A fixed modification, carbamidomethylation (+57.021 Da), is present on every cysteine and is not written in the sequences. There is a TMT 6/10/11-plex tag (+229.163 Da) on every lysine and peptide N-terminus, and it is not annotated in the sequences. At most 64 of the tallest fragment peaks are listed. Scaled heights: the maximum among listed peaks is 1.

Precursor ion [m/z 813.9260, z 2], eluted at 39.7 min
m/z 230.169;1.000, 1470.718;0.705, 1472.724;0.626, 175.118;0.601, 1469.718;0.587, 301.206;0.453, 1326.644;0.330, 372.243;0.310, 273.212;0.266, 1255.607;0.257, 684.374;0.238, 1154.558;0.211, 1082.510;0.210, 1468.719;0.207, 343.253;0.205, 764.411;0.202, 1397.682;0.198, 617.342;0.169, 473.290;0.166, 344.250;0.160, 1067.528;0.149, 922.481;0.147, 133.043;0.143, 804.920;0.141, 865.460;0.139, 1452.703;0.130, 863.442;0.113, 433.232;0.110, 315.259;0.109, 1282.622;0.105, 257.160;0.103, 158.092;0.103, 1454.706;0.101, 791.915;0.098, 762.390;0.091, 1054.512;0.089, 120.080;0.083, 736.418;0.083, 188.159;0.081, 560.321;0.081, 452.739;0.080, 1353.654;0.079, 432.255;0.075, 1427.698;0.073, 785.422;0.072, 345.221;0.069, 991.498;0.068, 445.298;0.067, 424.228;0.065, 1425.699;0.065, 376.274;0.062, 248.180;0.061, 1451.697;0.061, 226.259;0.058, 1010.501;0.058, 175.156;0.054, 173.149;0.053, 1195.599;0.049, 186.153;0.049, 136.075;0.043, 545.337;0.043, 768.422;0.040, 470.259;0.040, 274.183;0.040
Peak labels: 120.080 is immonium F; 133.043 is immonium C(cam); 158.092 is y1-NH3+; 175.118 is y1+; 230.169 is intact tag; 257.160 is y2-NH3+; 273.212 is a1+; 274.183 is y2+; 301.206 is b1+; 344.250 is a2+; 345.221 is y3+; 372.243 is b2+; 432.255 is y4+; 445.298 is a3+; 473.290 is b3+; 545.337 is y5+; 560.321 is b4+; 617.342 is b5+; 736.418 is a6+; 762.390 is y7+; 764.411 is b6+; 804.920 is precursor-H2O++; 863.442 is y8+; 865.460 is b7+; 922.481 is b8+; 1010.501 is y9+; 1054.512 is a9+; 1067.528 is y10+; 1082.510 is b9+; 1154.558 is y11+; 1195.599 is b10+; 1255.607 is y12+; 1282.622 is b11+; 1326.644 is y13+; 1353.654 is b12+
Best match: AATSGFTGCLSAVR (near certain)
Elemental formula: C66[13C]4H116N19[15N]O22S; Precursor error: -1.5 ppm; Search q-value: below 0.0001

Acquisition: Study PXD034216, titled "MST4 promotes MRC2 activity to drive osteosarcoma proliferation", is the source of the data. The sample was obtained from Homo sapiens. Experimental condition: strain: SaOS-2; material: osteosarcoma cells; tmt mix: MST4 overexpression and empty vector control, three replicates each. The protein sample was treated with trypsin for digestion. Fragmentation: HCD; instrument: Orbitrap Fusion.